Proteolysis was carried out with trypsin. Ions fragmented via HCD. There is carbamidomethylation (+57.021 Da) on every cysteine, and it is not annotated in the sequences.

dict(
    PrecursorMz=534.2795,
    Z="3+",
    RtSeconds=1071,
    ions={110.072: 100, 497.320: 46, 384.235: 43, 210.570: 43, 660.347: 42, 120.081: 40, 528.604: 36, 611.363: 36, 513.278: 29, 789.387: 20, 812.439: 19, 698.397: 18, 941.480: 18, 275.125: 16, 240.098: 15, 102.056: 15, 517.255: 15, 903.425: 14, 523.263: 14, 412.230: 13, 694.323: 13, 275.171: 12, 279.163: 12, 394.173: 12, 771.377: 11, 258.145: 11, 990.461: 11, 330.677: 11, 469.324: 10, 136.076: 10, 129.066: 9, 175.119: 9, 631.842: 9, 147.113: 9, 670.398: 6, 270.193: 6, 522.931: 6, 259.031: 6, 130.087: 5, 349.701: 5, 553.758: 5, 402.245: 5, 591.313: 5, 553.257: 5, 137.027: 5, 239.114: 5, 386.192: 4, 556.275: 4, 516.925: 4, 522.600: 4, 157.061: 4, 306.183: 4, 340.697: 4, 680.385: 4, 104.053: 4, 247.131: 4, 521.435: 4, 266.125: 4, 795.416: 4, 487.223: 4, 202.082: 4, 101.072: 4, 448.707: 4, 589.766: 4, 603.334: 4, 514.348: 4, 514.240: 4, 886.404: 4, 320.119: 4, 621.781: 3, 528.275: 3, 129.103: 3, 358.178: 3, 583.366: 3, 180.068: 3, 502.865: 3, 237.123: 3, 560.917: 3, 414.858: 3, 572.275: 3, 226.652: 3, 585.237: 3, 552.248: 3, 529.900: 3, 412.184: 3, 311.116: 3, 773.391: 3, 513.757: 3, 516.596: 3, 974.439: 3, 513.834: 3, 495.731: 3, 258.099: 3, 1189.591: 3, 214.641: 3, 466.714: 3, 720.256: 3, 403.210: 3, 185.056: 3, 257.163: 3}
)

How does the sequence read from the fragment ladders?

For precursor m/z 534.2795 and charge 3+: neutral mass 1599.817 Da.

Reading the y ions from the C-terminus, with water plus a proton (19.018) as the start:
y1 147.113: +128.095 = K
y2 275.171: +128.058 = Q
y3 412.230: +137.059 = H
y4 513.278: +101.048 = T
y5 660.347: +147.069 = F
y6 789.387: +129.040 = E
y7 903.425: +114.038 = N
y8 990.461: +87.036 = S
MH+ - last y ion: 610.36 = an unread stretch

In the b series, reading runs from the N-terminus and begins at a proton (1.007):
b2 270.193: +269.186 = a gap (could be L/I + R, in either order)
b3 384.235: +114.042 = N
b4 497.320: +113.085 = L/I
b5 611.363: +114.043 = N
b6 698.397: +87.034 = S
b7 812.439: +114.042 = N
b8 941.480: +129.041 = E
b10 1189.591: +248.111 = a gap (could be F + T, in either order)
Subtract the last b ion from the whole peptide (MH+, less water): 393.22 = an unread stretch

The steps fix [269.186]NLNSNEFTHQK, where a mass stands for residues that they leave open. L = Leu or Ile.

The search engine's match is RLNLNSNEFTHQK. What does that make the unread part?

269.186 Da is RL, whose residues add up to 269.185.
Whole peptide: calculated 1599.812 Da, measured 1599.817.

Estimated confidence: 0.99
Fragment matches: H immonium (110.072) | b4 (497.320) | b3 (384.235) | y5 (660.347) | F immonium (120.081) | precursor-17^3+ (528.604) | b5 (611.363) | y4 (513.278) | y6 (789.387) | b7 (812.439) | b6 (698.397) | b8 (941.480) | E immonium (102.056) | y7 (903.425) | y3 (412.230) | y2 (275.171) | y6-18 (771.377) | y2-17 (258.145) | y8 (990.461) | y5^2+ (330.677) | a4 (469.324) | y1 (147.113) | a6 (670.398) | b2 (270.193) | y1-17 (130.087) | b6^2+ (349.701) | int. TH (239.114) | y6-18^2+ (386.192) | b5^2+ (306.183) | b6-18^2+ (340.697) | b6-18 (680.385) | int. HQ (266.125) | b7-17 (795.416) | y8-17^2+ (487.223) | int. NS (202.082) | Q immonium (101.072) | int. FTHQ (514.240) | y7-17 (886.404) | precursor-18^3+ (528.275) | y1-18 (129.103) | a5 (583.366) | y8^2+ (495.731) | b10 (1189.591) | y2-18 (257.163)